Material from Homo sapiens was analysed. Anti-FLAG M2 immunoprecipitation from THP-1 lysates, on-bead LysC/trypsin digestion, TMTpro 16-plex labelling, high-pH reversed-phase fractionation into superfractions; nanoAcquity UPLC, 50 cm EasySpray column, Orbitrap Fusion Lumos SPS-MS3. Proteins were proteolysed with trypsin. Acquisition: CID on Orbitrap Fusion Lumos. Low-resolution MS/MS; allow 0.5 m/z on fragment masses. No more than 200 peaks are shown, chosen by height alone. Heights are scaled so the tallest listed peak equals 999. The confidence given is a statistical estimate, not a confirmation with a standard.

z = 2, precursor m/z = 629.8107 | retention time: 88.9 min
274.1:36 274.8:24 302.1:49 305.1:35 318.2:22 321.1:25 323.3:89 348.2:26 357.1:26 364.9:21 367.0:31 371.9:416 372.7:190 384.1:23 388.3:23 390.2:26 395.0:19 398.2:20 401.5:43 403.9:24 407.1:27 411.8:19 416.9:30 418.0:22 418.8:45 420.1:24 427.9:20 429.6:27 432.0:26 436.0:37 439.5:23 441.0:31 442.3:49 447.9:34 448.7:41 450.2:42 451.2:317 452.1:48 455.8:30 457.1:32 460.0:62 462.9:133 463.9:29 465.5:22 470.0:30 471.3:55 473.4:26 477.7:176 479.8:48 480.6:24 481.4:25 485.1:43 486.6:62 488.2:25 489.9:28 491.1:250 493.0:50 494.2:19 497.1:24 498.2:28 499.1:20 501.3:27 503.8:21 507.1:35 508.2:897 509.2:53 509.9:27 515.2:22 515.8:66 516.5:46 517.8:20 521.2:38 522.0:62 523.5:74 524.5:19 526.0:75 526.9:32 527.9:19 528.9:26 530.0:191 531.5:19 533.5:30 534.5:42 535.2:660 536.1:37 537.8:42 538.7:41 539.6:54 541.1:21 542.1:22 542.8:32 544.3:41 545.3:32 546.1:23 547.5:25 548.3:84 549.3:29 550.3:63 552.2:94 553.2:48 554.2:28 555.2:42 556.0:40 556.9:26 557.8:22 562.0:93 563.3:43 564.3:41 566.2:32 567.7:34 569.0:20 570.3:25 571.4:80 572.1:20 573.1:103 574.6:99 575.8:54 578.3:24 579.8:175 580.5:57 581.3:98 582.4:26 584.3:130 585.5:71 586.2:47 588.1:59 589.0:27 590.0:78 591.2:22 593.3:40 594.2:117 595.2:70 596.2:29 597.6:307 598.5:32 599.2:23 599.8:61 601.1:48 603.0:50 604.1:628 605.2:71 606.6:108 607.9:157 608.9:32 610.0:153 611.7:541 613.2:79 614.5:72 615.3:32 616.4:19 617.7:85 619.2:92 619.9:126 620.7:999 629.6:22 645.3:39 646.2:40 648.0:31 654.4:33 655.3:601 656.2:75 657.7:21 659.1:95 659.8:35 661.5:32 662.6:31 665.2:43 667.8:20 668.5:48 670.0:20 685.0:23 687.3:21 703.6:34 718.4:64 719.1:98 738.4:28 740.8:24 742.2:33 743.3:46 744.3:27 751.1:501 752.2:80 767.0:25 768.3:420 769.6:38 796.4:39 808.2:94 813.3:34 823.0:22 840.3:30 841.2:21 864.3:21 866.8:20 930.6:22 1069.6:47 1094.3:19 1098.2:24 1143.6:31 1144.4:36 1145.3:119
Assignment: [+42.0106]-M[+15.9949]DWLM[+15.9949]GK[+304.2071]
Estimated confidence: 0.99
Molecular formula: C49[13C]7H88N10[15N]2O16S2
Calculated mass: 1257.6058 Da
Precursor error: +0.8 ppm
Intensity explained: 40%
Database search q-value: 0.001
Species: Homo sapiens
Residues whose order the peaks leave open: none
Annotated peaks: 305.1 (b2); 451.2 (y1); 452.1 (y1 isotope); 462.9 (a3); 477.7 (y5++); 491.1 (b3); 508.2 (y2); 509.2 (y2 isotope); 535.2 (y6++); 604.1 (b4); 605.2 (b4 isotope); 620.7 (p-H2O++); 655.3 (y3); 656.2 (y3 isotope); 751.1 (b5); 752.2 (b5 isotope); 768.3 (y4); 808.2 (b6)